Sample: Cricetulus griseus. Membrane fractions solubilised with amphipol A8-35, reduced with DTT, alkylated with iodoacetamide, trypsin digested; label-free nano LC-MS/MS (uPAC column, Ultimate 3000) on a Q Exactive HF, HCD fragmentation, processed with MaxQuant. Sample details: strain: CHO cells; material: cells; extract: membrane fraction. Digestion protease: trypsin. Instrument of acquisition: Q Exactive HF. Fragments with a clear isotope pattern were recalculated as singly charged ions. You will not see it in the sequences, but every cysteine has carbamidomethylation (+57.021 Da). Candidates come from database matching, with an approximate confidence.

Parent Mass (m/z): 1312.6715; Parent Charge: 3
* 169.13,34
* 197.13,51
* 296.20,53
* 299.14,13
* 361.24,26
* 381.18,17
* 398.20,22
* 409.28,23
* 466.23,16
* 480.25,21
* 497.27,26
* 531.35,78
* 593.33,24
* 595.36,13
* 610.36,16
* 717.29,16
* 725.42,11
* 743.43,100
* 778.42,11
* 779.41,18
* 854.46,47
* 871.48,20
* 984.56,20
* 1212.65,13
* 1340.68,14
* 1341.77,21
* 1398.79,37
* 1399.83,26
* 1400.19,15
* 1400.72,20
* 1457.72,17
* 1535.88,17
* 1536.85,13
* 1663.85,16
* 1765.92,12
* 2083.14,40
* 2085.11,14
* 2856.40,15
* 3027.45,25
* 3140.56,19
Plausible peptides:
  NSPVVLWLNGGPGCSSLDGFLTEHGPFLIQPDGITLK, firm
PTMs: only the fixed ones
Precursor error: -0.0 ppm
Explained intensity: 85%
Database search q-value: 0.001
Precursor neutral mass: 3934.993 Da
Peak assignments:
* 169.13,34 [internal-PV-CO]
* 197.13,51 [internal-PV]
* 296.20,53 [internal-PVV]
* 299.14,13 [b3]
* 361.24,26 [y3]
* 381.18,17 [b4-NH3]
* 398.20,22 [b4]
* 409.28,23 [internal-PVVL]
* 466.23,16 [unknown]
* 480.25,21 [b5-NH3]
* 497.27,26 [b5]
* 531.35,78 [y5]
* 593.33,24 [b6-NH3]
* 595.36,13 [internal-PVVLW]
* 610.36,16 [b6]
* 717.29,16 [unknown]
* 725.42,11 [y7-H2O]
* 743.43,100 [y7]
* 778.42,11 [b7-H2O]
* 779.41,18 [b7-NH3]
* 854.46,47 [y8-NH3]
* 871.48,20 [y8]
* 984.56,20 [y9]
* 1212.65,13 [unknown]
* 1340.68,14 [unknown]
* 1341.77,21 [y12]
* 1398.79,37 [y13]
* 1399.83,26 [unknown]
* 1400.19,15 [y26 2+]
* 1400.72,20 [unknown]
* 1457.72,17 [unknown]
* 1535.88,17 [y14]
* 1536.85,13 [unknown]
* 1663.85,16 [y31 2+]
* 1765.92,12 [y16]
* 2083.14,40 [y19]
* 2085.11,14 [unknown]
* 2856.40,15 [y27]
* 3027.45,25 [y29]
* 3140.56,19 [y30]